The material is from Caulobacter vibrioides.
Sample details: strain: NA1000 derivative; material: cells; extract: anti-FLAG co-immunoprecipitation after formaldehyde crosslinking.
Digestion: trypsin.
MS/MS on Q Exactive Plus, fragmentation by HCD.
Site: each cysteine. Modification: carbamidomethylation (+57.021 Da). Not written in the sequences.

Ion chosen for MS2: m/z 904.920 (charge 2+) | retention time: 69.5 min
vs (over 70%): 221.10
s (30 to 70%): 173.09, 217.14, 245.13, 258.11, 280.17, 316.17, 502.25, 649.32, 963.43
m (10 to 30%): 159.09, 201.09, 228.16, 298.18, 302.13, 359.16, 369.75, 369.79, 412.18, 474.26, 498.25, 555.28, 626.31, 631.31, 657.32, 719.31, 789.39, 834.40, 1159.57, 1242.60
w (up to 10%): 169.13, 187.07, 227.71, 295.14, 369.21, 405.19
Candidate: MIAWFGGAEPVTAEGAMA
Posterior probability: 90%
PTMs: none
Intensity explained: 81%
Protein's organism: Caulobacter vibrioides
Peptide ends: one end was not made by the enzyme
Matched peaks: {"W immonium": 159.09, "int TA": 173.09, "int EG": 187.07, "int AE": 201.09, "a2": 217.14, "y2": 221.10, "b2": 245.13, "int GAE": 258.11, "int PVT-H2O": 280.17, "int PVT": 298.18, "int TAE": 302.13, "b3": 316.17, "int TAEG": 359.16, "int PVTA": 369.21, "int AWF": 405.19, "a4": 474.26, "int PVTAE": 498.25, "b4": 502.25, "int PVTAEG": 555.28, "b5-H2O": 631.31, "b5": 649.32, "b8": 834.40, "b9": 963.43, "b11": 1159.57, "b12-H2O": 1242.60}